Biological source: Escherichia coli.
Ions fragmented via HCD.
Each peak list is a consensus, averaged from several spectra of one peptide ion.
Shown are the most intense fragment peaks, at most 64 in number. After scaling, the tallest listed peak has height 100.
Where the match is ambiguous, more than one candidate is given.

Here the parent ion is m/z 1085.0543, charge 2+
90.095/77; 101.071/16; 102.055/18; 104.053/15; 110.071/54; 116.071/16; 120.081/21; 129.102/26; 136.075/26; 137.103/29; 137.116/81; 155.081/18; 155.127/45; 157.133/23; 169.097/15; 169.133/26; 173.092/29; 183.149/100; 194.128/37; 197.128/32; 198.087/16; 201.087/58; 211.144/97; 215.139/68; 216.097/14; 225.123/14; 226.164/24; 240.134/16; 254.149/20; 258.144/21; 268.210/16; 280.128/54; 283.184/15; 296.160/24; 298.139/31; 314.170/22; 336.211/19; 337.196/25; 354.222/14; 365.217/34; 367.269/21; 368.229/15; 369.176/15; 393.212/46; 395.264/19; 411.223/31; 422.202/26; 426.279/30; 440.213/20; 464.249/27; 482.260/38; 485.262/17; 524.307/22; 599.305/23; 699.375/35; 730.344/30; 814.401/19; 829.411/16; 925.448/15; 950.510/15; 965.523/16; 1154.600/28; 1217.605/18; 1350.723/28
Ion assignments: 155.13 y1, 226.16 y2, 354.22 y3, 485.26 y4, 599.31 y5, 730.34 y6, 829.41 y7, 965.52 y8, 1217.61 y10, 201.09 b2, 298.14 b3, 411.22 b4, 482.26 b5, 137.12 y1-H2O, 336.21 y3-H2O, 337.20 y3-NH3, 280.13 b3-H2O, 393.21 b4-H2O, 464.25 b5-H2O, 102.06 a1, 173.09 a2, 296.16 AIE-H2O internal, 314.17 AIE internal, 395.26 PLAI internal, 524.31 PLAIE internal, 101.07 Imm-Q, 104.05 Imm-M, 110.07 Imm-H
Putative peptide: EAPLAIELDHDK[+8.0142]VMNMQAK[+8.0142]
Assignment confidence: very high, 99%
Mods: a heavy SILAC label on K12 and a heavy SILAC label on K19 | Chemical formula: C80[13C]12H153N21[15N]4O30S2 | Explained intensity: 44% | Bond coverage: 13 of 18 | Taxon: Escherichia coli | Residues the ladder does not order: E1-A2, I6-D9, H10-D11